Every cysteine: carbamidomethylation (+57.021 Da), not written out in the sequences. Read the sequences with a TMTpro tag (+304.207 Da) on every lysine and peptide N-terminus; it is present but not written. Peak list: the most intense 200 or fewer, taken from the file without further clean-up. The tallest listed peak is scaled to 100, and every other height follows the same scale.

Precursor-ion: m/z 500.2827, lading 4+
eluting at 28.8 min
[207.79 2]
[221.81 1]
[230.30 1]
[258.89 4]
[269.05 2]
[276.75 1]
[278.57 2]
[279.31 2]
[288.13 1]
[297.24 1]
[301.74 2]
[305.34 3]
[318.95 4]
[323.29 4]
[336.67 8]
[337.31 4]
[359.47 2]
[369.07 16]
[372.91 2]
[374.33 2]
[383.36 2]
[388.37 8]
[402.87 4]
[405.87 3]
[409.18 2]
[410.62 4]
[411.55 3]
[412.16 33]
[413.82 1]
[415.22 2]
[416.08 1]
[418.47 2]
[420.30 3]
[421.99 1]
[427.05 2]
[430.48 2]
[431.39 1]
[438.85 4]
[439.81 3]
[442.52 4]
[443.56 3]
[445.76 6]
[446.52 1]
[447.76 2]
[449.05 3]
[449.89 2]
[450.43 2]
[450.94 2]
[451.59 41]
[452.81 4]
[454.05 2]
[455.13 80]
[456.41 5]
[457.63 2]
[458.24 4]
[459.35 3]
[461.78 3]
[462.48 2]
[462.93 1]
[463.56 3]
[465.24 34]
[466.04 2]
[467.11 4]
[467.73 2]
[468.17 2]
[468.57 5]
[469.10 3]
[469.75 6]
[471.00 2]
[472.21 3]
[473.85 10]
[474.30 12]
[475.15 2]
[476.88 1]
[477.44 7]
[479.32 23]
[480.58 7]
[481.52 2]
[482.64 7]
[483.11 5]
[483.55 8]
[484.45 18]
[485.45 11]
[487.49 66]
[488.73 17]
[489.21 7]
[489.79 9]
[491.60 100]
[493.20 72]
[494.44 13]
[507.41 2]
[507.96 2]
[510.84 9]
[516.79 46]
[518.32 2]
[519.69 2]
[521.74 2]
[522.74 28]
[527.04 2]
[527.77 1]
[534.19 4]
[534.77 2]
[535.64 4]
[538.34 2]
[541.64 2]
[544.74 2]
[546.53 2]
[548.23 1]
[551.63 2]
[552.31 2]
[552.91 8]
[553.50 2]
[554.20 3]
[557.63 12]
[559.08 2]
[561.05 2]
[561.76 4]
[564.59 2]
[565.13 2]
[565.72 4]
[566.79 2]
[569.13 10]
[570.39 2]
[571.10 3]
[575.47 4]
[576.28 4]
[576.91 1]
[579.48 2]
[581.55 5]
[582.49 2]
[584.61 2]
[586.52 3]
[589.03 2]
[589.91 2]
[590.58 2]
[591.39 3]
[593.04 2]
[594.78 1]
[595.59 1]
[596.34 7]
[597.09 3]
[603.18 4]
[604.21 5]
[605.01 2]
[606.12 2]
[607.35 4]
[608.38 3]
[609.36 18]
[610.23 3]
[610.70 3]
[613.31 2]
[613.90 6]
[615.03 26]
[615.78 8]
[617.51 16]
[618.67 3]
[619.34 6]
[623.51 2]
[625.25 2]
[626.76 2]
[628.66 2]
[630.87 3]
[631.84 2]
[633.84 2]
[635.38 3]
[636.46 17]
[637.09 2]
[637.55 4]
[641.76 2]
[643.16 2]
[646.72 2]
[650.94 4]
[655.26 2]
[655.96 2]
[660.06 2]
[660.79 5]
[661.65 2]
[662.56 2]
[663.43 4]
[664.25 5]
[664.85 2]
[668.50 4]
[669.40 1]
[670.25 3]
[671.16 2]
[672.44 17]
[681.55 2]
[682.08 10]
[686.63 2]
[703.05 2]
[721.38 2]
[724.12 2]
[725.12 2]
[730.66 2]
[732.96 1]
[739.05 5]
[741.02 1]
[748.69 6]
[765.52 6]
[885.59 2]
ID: HDDKEENAK
Estimated probability: 99%
Could also be: none
Mods: only the fixed ones
Explained intensity: 30%
Bonds covered: 7 of 8
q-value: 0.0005
Protein's organism: Mus musculus
Observed mass: 1997.102 Da
Fragment annotation: b5^3 412.16, b1 442.52, y1 451.59, b6^3 455.13, b7^3 493.20, b8^3 516.79, y2 522.74, b2 557.63, b5^2 617.51, y3 636.46, b3 672.44, b6^2 682.08

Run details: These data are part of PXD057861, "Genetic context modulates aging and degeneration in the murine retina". The sample material stems from Mus musculus. The sample: material: retina; mixed conditions: nine mouse strains at 4, 12 and 18 months, both sexes, plus pooled carrier channel. The protease here was trypsin. The fragmentation method was CID, and the measurements were made on Orbitrap Eclipse. The fragment scans are low resolution (about ±0.5 m/z).